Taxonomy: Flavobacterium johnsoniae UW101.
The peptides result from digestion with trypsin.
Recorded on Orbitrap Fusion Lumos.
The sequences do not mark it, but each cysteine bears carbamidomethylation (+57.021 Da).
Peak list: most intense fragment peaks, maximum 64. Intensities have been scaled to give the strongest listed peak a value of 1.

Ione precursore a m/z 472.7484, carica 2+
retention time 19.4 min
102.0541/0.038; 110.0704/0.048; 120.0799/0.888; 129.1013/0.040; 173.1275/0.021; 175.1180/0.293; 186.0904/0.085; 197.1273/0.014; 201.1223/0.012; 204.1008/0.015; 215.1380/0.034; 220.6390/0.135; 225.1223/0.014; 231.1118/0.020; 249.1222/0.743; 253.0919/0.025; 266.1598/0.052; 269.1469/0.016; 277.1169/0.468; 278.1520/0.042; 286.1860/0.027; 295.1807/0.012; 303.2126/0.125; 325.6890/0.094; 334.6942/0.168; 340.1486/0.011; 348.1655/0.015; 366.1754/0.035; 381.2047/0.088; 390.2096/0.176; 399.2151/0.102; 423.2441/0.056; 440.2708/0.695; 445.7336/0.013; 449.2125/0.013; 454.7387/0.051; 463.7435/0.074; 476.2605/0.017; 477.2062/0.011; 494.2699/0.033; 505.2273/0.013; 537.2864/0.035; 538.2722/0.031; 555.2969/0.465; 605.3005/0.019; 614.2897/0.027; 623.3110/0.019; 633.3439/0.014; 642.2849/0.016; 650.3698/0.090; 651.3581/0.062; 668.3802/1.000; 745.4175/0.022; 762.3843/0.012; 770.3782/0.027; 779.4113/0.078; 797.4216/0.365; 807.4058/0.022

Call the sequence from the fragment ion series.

The precursor m/z of 472.7484 at charge 2+ translates to a neutral mass of 943.482 Da.

From the C-terminus, the y series, with water plus one proton (19.018) as its origin:
y1 175.1180: +156.1002 = R
y2 303.2126: +128.0946 = K
y3 440.2708: +137.0582 = H
y4 555.2969: +115.0261 = D
y5 668.3802: +113.0833 = L/I
y6 797.4216: +129.0414 = E
Mass difference, last y ion to MH+: 147.07 = F

b series read N-terminus first; origin at a proton (1.007):
b2 277.1169: +276.1096 = a gap, perhaps E + F
b4 505.2273: +228.1104 = a gap, perhaps D + L/I, or E + V, or M + P
b5 642.2849: +137.0576 = H
b6 770.3782: +128.0933 = K
Mass difference, last b ion to MH+ minus H2O: 156.10 = R

Match = FELDHKR, mass (calc.) = 943.488 Da. These steps cannot tell L from I.

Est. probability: 99%
Annotated peaks: 102.0541 -> immonium E | 110.0704 -> immonium H | 120.0799 -> immonium F | 175.1180 -> y1 | 249.1222 -> a2 | 253.0919 -> internal DH | 266.1598 -> internal HK | 269.1469 -> y4-H2O²⁺ | 277.1169 -> b2 | 278.1520 -> y4²⁺ | 286.1860 -> y2-NH3 | 303.2126 -> y2 | 325.6890 -> y5-H2O²⁺ | 334.6942 -> y5²⁺ | 366.1754 -> internal LDH | 390.2096 -> y6-H2O²⁺ | 399.2151 -> y6²⁺ | 423.2441 -> y3-NH3 | 440.2708 -> y3 | 463.7435 -> prec-H2O²⁺ | 494.2699 -> internal LDHK | 505.2273 -> b4 | 537.2864 -> y4-H2O | 538.2722 -> y4-NH3 | 555.2969 -> y4 | 614.2897 -> a5 | 642.2849 -> b5 | 650.3698 -> y5-H2O | 651.3581 -> y5-NH3 | 668.3802 -> y5 | 770.3782 -> b6 | 779.4113 -> y6-H2O | 797.4216 -> y6